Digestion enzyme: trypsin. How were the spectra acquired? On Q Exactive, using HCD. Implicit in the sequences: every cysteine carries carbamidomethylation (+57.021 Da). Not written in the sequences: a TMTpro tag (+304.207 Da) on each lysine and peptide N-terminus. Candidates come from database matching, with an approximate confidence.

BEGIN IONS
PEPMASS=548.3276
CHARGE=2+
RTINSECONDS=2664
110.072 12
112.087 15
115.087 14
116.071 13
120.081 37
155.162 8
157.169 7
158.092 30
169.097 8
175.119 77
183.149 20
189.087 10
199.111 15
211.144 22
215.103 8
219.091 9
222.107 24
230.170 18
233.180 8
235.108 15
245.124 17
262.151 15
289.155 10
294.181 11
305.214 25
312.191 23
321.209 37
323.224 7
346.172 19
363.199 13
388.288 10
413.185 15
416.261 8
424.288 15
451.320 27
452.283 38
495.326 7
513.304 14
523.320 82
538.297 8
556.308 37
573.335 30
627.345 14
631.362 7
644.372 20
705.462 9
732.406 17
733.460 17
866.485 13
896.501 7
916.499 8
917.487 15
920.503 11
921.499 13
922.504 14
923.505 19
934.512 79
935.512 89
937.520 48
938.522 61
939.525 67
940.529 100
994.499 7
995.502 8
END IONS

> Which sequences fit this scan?
FAPLTSR, 0.98

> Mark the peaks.
Imm-R-NH3 = 112.087; Imm-F = 120.081; y1-NH3 = 158.092; y1 = 175.119; y2-NH3 = 245.124; y2 = 262.151; int. PLT-H2O = 294.181; intact tag = 305.214; int. PLT = 312.191; y3-NH3 = 346.172; y3 = 363.199; a1 = 424.288; b1 = 452.283; a2 = 495.326; b2 = 523.320; y5-NH3 = 556.308; y5 = 573.335; y6-NH3 = 627.345; y6 = 644.372; a4 = 705.462; b4 = 733.460

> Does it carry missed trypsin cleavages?
There are none.